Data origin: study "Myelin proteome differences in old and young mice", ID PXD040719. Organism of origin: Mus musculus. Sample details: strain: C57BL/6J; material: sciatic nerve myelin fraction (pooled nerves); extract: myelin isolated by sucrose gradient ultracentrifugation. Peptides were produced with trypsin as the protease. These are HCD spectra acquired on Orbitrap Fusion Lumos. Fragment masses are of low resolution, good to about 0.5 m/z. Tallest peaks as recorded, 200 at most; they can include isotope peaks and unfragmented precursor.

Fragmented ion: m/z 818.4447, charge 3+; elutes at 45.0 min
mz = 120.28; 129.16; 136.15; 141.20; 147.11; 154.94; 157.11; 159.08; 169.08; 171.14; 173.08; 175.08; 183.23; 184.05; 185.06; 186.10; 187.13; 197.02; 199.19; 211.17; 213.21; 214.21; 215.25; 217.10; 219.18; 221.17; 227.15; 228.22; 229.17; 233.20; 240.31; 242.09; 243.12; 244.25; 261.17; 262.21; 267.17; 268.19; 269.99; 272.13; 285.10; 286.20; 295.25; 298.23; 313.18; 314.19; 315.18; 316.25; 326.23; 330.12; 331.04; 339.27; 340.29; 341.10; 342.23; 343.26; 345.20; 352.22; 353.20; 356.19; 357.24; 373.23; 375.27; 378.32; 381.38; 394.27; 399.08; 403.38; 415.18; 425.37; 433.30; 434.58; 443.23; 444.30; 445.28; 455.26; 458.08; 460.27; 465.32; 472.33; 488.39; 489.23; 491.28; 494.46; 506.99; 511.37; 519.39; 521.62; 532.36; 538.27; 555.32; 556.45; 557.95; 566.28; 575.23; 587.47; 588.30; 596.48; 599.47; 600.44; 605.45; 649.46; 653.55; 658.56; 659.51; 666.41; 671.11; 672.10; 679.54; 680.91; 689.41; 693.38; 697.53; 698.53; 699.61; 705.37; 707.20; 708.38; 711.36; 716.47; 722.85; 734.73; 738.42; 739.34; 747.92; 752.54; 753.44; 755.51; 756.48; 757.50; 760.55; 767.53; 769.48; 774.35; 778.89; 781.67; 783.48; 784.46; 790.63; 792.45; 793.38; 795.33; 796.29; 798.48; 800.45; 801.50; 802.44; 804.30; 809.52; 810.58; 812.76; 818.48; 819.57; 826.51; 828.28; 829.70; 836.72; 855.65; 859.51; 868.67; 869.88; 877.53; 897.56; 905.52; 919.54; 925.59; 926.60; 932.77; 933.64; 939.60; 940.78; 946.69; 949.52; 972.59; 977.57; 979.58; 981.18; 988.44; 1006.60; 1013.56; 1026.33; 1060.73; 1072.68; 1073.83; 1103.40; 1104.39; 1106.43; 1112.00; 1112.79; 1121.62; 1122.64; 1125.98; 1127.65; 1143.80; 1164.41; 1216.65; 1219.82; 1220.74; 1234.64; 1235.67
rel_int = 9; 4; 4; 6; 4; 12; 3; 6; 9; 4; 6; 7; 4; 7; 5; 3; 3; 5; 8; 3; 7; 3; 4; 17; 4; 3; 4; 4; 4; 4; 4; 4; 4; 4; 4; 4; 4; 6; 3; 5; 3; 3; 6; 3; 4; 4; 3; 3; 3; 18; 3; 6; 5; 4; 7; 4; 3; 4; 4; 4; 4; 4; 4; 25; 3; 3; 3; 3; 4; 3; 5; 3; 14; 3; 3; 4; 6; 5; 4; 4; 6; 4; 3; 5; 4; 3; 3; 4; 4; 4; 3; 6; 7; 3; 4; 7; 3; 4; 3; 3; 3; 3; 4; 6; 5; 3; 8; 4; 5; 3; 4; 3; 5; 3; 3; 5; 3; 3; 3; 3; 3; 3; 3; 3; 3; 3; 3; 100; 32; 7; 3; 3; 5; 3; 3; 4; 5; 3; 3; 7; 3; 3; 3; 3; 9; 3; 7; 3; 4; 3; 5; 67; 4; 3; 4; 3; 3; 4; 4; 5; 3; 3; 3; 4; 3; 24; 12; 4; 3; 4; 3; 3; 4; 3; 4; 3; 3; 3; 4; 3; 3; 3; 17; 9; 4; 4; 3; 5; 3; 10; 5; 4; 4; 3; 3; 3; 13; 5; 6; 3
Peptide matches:
1. SELILDMFGDIFFGIPAVLLSR - very high
Modified residues: none | Elemental formula: C116H181N25O31S | Share of listed intensity explained: 33% | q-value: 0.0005 | Source protein: Carboxylesterase 1C (Ces1c, P23953) | Neutral mass: 2452.312 Da | Residues whose order the peaks leave open: S1-E2, D6-M7, F8-D10, P16-A17, S21-R22
Annotation: 755.51 is y7; 756.48 is y7 iso1; 378.32 is y7^2; 925.59 is y9; 330.12 is b3; 217.10 is b2; 1072.68 is y10; 443.23 is b4; 1219.82 is y11; 926.60 is y9 iso1; 1121.62 is b10; 120.28 is imm(F); 1073.83 is y10 iso1; 802.44 is b7; 587.47 is y5; 1234.64 is b11; 488.39 is y4; 556.45 is b5; 868.67 is y8; 1122.64 is b10 iso1; 1220.74 is y11 iso1; 375.27 is y3; 262.21 is y2; 588.30 is y5 iso1; 1235.67 is b11 iso1; 444.30 is b4 iso1